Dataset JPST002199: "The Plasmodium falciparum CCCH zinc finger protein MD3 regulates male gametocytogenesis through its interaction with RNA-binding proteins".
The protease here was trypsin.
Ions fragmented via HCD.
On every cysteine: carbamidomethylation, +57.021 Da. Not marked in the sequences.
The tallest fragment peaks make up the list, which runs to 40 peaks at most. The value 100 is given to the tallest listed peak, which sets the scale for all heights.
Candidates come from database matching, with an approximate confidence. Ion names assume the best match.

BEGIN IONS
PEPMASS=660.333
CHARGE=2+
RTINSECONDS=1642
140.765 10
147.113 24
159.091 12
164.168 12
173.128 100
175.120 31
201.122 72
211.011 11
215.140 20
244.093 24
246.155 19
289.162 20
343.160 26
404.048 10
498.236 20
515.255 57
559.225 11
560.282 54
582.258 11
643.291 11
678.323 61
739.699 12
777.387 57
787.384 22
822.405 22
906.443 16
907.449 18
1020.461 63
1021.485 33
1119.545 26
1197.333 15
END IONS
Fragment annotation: y1+ +R (175.120) | y2+ +N (289.162) | y4+ +PE (515.255) | y5+ +Y (678.323) | y6+ +V (777.387) | y7+ +E (906.443) | y8+ +N (1020.461) | y9+ +V (1119.545) | y9++ (560.282) | b2+ +SL (201.122) | y4-NH3+ (498.236) | b7-H2O+ (787.384) | a2+ (173.128) | int. NE (244.093) | int. VNE (343.160) | y7+ iso1 (907.449)
Proposed peptide: SLVNEVYPENR [0.99]
Modifications: none; Molecular formula: C57H90N16O20; Share of listed intensity explained: 74%; Observed mass: 1318.651 Da; Order taken from the database: S1-L2, P8-E9